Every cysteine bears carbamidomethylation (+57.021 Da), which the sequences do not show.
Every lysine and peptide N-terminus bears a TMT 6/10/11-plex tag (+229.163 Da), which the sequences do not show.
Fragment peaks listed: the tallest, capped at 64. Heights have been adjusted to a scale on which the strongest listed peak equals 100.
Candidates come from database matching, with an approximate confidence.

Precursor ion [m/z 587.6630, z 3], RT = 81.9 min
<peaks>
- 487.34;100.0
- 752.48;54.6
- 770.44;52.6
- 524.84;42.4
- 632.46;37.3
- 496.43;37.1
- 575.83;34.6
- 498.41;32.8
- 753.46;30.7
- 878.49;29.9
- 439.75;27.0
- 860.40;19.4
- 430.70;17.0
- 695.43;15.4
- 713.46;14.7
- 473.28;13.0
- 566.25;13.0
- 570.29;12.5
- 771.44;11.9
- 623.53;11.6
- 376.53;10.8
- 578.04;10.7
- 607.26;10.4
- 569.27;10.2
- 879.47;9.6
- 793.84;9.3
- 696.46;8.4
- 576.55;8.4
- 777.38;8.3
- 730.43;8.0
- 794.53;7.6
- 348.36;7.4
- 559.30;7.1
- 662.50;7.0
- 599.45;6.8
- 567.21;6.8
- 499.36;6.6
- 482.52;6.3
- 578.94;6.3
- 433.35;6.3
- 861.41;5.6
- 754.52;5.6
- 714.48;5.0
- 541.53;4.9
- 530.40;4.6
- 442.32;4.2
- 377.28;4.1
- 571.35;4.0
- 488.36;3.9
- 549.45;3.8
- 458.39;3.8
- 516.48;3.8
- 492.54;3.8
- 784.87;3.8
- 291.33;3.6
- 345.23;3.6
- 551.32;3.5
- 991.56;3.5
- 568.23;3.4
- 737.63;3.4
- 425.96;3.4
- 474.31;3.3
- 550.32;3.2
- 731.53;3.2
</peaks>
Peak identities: 498.41 = y4; 599.45 = y5 +T; 713.46 = y6 +N; 770.44 = y7 +G; 442.32 = y8^2 +I; 607.26 = y11^2 +IDT; 345.23 = b1 +N[Deamidated]; 549.45 = b3 +GF; 662.50 = b4 +I; 777.38 = b5 +D; 878.49 = b6 +T; 991.56 = b7 +I; 496.43 = b7^2; 524.84 = b8^2 +G; 632.46 = b10^2 +NT; 793.84 = b13^2 +PLI; 695.43 = y6-18; 860.40 = b6-18; 487.34 = b7-18^2; 623.53 = b10-18^2; 499.36 = y4 13C; 696.46 = y6-18 13C; 714.48 = y6 13C; 771.44 = y7 13C; 879.47 = b6 13C
Shortlist:
1. N[Deamidated]GFIDTIGNTPLIR 0.98
Elemental formula: C76[13C]4H130N19[15N]O24; Explained intensity: 57%; Cleavages seen: 10 of 13; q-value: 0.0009; Protein: cysteine synthase (Synpcc7942_0171, Q31RW6); Position in protein: 49-62; Taxon: Synechococcus elongatus; Measured neutral mass: 1759.967 Da; Order not shown by the fragments: G2-F3, P11-I13

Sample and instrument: Sample: Synechococcus elongatus PCC 7942 = FACHB-805. Experimental condition: strain: PCC 7942; time: dawn; extract: soluble supernatant fraction. Digestion protease: trypsin. Spectra were recorded on Orbitrap Fusion Lumos using CID fragmentation. The fragment scans are low resolution (about ±0.5 m/z).